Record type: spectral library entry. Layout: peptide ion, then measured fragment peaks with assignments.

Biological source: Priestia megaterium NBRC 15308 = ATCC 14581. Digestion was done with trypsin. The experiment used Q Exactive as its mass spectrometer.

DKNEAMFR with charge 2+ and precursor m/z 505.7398
[70.066, 9%]
[72.081, 9%]
[73.047, 16%]
[75.044, 2%]
[84.045, 5%] (Imm-E-H2O)
[84.081, 65%] (Imm-K-NH3)
[86.097, 23%]
[88.040, 4%] (a1)
[91.058, 2%]
[91.087, 1%]
[98.025, 1%]
[102.055, 3%] (Imm-E)
[104.053, 2%] (Imm-M)
[110.071, 7%]
[111.092, 1%]
[112.076, 1%]
[112.087, 5%] (Imm-R-NH3)
[116.498, 1%]
[120.081, 6%] (Imm-F)
[126.930, 1%]
[129.102, 100%]
[130.065, 2%]
[130.086, 3%]
[136.075, 2%]
[139.086, 4%]
[147.066, 2%]
[147.112, 6%]
[149.045, 32%]
[150.045, 9%]
[151.041, 11%]
[155.081, 3%]
[157.097, 3%]
[157.134, 2%]
[158.092, 4%] (y1-NH3)
[167.055, 11%]
[168.056, 4%]
[169.052, 5%]
[173.092, 2%]
[175.119, 20%] (y1)
[180.114, 2%]
[182.128, 1%]
[183.112, 3%]
[184.108, 6%]
[190.097, 2%]
[191.081, 5%]
[198.124, 5%]
[201.087, 3%]
[203.085, 1%]
[208.108, 8%]
[209.092, 25%]
[221.084, 3%]
[225.135, 2%]
[226.118, 31%] (b2-H2O)
[227.102, 3%] (b2-NH3)
[239.094, 6%]
[241.092, 3%]
[243.143, 4%]
[244.092, 3%]
[244.128, 5%] (b2)
[244.165, 3%]
[281.049, 19%]
[283.048, 16%]
[293.171, 4%]
[299.062, 37%]
[300.062, 40%]
[301.058, 90%]
[305.161, 6%] (y2-NH3)
[322.187, 6%] (y2)
[344.976, 5%]
[345.976, 7%]
[346.972, 19%]
[358.172, 2%] (b3)
[360.029, 3%]
[361.026, 7%]
[380.455, 2%]
[400.985, 2%]
[401.986, 3%]
[417.033, 8%]
[419.995, 4%]
[423.686, 2%]
[439.710, 1%] (y7-NH3++)
[453.225, 10%] (y3)
[453.710, 3%]
[524.265, 21%] (y4)
[603.473, 1%]
[653.303, 12%] (y5)
[750.326, 4%] (y6-NH3)
[767.348, 17%] (y6)
[932.864, 1%]
[939.820, 1%]
Confidence: confident, 98%

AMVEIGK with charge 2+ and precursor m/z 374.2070
[56.050, 5%]
[61.011, 1%]
[70.066, 2%]
[72.081, 10%] (Imm-V)
[73.047, 13%]
[74.047, 3%]
[74.061, 1%]
[75.044, 3%]
[82.066, 6%]
[84.045, 1%] (Imm-E-H2O)
[84.081, 8%] (Imm-K-NH3)
[86.097, 13%] (Imm-L/I)
[91.058, 3%]
[102.055, 1%] (Imm-E)
[104.053, 6%] (Imm-M)
[120.081, 8%]
[127.087, 100%]
[129.102, 9%] (y1-H2O)
[130.086, 3%] (y1-NH3)
[147.113, 5%] (y1)
[155.081, 2%]
[158.101, 1%]
[173.091, 1%]
[173.128, 1%]
[175.090, 35%] (a2)
[186.058, 2%]
[186.123, 3%] (y2-H2O)
[191.118, 2%]
[201.123, 3%]
[203.085, 9%] (b2)
[203.121, 2%]
[204.134, 10%] (y2)
[229.118, 4%]
[286.009, 3%]
[287.006, 4%]
[288.007, 8%]
[317.218, 6%] (y3)
[358.067, 3%]
[428.251, 2%] (y4-H2O)
[446.260, 2%] (y4)
[545.328, 2%] (y5)
Confidence: confident, 99%

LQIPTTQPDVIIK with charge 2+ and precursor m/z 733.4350
[101.071, 1%] (Imm-Q)
[120.081, 3%]
[126.055, 1%]
[129.102, 8%] (y1-H2O)
[130.086, 6%] (y1-NH3)
[131.118, 25%]
[136.076, 3%]
[142.521, 1%]
[147.113, 6%] (y1)
[163.179, 1%]
[171.113, 3%] (PT-CO internal)
[175.119, 3%]
[183.149, 2%]
[185.090, 3%] (PD-CO internal)
[185.164, 2%] (VI-CO internal)
[197.127, 2%]
[199.071, 4%]
[199.107, 4%] (PT internal)
[208.096, 7%]
[213.086, 3%] (PD internal)
[213.159, 1%] (VI internal)
[214.154, 2%] (a2)
[225.123, 27%] (b2-NH3)
[242.150, 100%] (b2)
[248.160, 1%]
[260.197, 5%] (y2)
[282.145, 1%]
[291.680, 1%]
[312.155, 9%] (PDV internal)
[355.232, 4%] (b3)
[373.281, 2%] (y3)
[380.893, 2%]
[397.243, 2%]
[410.202, 1%]
[425.238, 7%] (PDVI internal)
[428.213, 5%] (PTTQ internal)
[472.345, 4%] (y4)
[525.274, 1%]
[535.353, 1%]
[538.321, 2%] (PDVII internal)
[540.762, 1%]
[640.288, 3%] (PTTQPD internal)
[666.404, 2%]
[684.426, 15%] (y6)
[739.356, 2%]
[795.452, 1%] (y7-NH3)
[852.448, 3%]
[913.532, 4%] (y8)
[1014.582, 3%] (y9)
[1111.628, 14%] (y10)
[1177.994, 2%]
[1219.613, 2%]
[1224.705, 2%] (y11)
[1229.602, 1%]
[1396.689, 2%]
Confidence: confident, 99%